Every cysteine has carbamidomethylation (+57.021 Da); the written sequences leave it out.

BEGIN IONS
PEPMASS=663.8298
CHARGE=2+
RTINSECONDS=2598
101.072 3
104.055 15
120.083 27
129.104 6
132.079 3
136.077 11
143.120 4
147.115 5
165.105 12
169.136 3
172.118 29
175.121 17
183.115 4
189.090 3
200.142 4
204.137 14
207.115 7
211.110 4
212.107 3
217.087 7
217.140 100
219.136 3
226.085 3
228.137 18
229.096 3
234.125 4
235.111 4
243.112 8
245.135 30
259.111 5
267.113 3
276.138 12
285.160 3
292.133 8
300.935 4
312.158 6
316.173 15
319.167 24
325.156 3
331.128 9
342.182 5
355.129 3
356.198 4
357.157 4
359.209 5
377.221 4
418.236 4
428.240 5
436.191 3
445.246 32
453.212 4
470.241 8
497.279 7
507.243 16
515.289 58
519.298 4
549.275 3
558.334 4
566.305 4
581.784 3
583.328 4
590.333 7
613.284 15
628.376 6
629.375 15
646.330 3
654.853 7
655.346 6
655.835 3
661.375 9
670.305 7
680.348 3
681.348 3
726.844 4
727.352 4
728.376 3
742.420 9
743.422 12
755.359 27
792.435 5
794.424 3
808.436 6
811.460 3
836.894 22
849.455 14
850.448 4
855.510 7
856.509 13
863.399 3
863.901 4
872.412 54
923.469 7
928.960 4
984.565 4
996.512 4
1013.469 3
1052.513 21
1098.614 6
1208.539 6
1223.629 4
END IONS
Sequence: TDNFGYALPNSK
Conf.: 90%
Modified residues: none
Elemental formula: C59H87N15O20
Intensity explained: 14%
Bond coverage: 8 of 11
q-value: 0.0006
From protein: Penicillin-binding transpeptidase domain-containing protein (RAK27_15890, A0AAW9JX02)
Position in protein: 232-243
Precursor neutral mass: 1325.645 Da
Matched peaks: 120.08 F immonium, 129.10 y1-H2O, 136.08 Y immonium, 147.12 y1, 189.09 a2, 217.09 b2, 331.13 b3, 445.25 y4, 558.33 y5, 629.38 y6, 792.44 y7, 849.46 y8
Probable second peptide in the scan: LNNQLNIPVDGK/2 at m/z 662.87, with 204.14 y2, 228.14 b2, 319.17 y3, 342.18 b3, 418.24 y4, 470.24 b4, 515.29 y5, 583.33 b5, 628.38 y6, 742.42 y7

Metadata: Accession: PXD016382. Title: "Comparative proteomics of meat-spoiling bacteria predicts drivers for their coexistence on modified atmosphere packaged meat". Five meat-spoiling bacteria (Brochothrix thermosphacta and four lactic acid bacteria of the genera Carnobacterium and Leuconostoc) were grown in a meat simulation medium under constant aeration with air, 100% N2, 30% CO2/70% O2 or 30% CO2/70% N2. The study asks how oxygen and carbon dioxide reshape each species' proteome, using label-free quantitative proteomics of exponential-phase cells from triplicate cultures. Experimental condition: material: bacterial cells; medium: meat simulation medium; time: exponential growth phase. Protein digestion was performed with trypsin. Mass spectrometer Q Exactive HF-X, fragmentation HCD.